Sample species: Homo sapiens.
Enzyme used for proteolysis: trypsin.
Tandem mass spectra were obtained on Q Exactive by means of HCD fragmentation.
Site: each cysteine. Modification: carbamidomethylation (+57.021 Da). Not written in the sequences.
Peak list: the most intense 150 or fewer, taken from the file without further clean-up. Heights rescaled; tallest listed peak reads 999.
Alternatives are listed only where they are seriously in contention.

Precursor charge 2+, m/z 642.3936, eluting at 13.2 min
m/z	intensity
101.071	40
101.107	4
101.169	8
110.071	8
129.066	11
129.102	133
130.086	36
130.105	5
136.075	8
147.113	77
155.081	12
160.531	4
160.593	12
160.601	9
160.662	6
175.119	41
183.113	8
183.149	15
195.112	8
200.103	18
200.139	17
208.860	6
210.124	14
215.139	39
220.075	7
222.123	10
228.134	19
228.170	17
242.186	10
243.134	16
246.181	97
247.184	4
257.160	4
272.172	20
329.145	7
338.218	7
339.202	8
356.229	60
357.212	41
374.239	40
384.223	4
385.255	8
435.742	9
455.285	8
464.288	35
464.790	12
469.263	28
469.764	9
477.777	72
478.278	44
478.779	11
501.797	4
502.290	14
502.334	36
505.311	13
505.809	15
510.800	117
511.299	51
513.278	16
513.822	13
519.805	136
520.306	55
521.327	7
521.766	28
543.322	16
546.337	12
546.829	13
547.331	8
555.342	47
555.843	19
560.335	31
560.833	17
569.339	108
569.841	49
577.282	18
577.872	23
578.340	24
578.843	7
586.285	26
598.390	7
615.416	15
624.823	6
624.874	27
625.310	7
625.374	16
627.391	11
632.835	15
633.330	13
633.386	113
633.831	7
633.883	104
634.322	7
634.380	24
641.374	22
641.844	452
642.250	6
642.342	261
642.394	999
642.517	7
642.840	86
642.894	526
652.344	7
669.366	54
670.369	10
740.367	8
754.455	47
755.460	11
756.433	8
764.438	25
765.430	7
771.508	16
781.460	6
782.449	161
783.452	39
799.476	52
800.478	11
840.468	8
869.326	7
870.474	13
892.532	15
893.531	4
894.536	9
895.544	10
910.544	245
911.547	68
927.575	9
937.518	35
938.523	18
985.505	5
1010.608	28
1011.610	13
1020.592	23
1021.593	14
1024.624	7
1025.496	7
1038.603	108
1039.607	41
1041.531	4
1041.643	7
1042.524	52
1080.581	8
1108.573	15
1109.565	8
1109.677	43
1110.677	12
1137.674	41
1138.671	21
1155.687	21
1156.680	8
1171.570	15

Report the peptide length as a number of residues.
Residues: 11.

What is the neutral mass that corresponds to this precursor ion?
1282.773 Da = 2 × (m/z − 1.00728).

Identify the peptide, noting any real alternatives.
ELNRGVIKQVK
ID confidence: 99%
Runners-up: none in contention

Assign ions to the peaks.
| m/z | ion |
|---|---|
| 642.394 | precursor^2 |
| 642.894 | precursor^2 iso1 |
| 910.544 | b8 |
| 782.449 | b7 |
| 519.805 | b9^2 |
| 129.102 | y1-18 |
| 510.800 | b9-18^2 |
| 633.386 | precursor-18^2 |
| 569.339 | b10^2 |
| 1038.603 | b9 |
| 633.883 | precursor-18^2 iso1 |
| 246.181 | y2 |
| 147.113 | y1 |
| 911.547 | b8 iso1 |
| 356.229 | y3-18 |
| 520.306 | b9^2 iso1 |
| 669.366 | b6 |
| 511.299 | b9-18^2 iso1 |
| 569.841 | b10^2 iso1 |
| 754.455 | a7 |
| 1109.677 | a10 |
| 357.212 | y3-17 |
| 1137.674 | b10 |
| 1039.607 | b9 iso1 |
| 101.071 | Q immonium |
| 374.239 | y3 |
| 215.139 | a2 |
| 783.452 | b7 iso1 |
| 130.086 | y1-17 |
| 502.334 | y4 |
| 560.335 | b10-18^2 |
| 1010.608 | a9 |
| 764.438 | b7-18 |
| 634.380 | precursor-18^2 iso2 |
| 1020.592 | b9-18 |
| 577.872 | y10^2 |
| 641.374 | a6 |
| 1138.671 | b10 iso1 |
| 228.134 | LN internal |
| 560.833 | b10-18^2 iso1 |
| 228.170 | y2-18 |
| 200.139 | LN-28 internal |
| 513.278 | b4 |
| 771.508 | y7 |
| 243.134 | b2 |
| 615.416 | y5 |
| 892.532 | b8-18 |
| 1021.593 | b9-18 iso1 |
| 1011.610 | a9 iso1 |
| 1110.677 | a10 iso1 |
| 755.460 | a7 iso1 |
| 670.369 | b6 iso1 |
| 242.186 | IK internal |
| 765.430 | b7-17 |
| 652.344 | b6-17 |
| 1024.624 | y9-17 |
| 521.327 | y9^2 |
| 598.390 | y5-17 |
| 1041.643 | y9 |
| 130.105 | y1-18 iso1 |
| 247.184 | y2 iso1 |
| 257.160 | KQ internal |
| 893.531 | b8-18 iso1 |
| 101.107 | K immonium |

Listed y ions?
y1, y2, y3, y4, y5, y7, y9 and y10.

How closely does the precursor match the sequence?
theoretical_mz=642.3933; error=+0.4 ppm.